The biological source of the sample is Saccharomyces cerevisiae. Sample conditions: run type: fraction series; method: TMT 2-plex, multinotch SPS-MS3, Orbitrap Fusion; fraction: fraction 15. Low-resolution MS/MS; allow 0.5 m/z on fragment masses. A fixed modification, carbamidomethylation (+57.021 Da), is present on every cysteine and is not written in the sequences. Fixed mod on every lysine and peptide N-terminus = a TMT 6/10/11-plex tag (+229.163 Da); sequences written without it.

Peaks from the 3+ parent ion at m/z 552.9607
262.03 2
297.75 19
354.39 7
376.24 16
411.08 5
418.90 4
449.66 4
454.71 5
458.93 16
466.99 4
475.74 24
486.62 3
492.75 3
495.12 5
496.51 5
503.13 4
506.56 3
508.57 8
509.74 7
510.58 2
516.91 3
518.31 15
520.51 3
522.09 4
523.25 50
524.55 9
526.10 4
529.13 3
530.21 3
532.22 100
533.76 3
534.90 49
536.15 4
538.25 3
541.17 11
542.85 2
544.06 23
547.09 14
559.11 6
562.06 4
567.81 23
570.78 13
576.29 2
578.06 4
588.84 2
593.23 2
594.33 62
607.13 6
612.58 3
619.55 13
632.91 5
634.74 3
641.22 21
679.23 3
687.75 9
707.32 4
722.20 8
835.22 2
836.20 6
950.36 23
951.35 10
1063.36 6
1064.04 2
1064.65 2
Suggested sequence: AYNEENIAM[+15.9949]K
Confidence in the match: confident
Also possible: none close
Molecular formula: C66[13C]8H119N15[15N]2O23S
Error: +0.5 ppm
Share of listed intensity explained: 52%
Bonds covered: 4 of 9
Taxon: Saccharomyces cerevisiae
Measured neutral mass: 1655.860 Da
Order not fixed by the main ion series: A1-N6
Ions assigned: 297.75 [y3^2], 376.24 [y1], 475.74 [y6^2 or b6^2], 523.25 [y2], 532.22 [b7^2], 547.09 [precursor-H2O^3], 567.81 [b8^2], 576.29 [y3-H2O], 594.33 [y3], 641.22 [b9^2], 950.36 [b6], 951.35 [b6 isotope]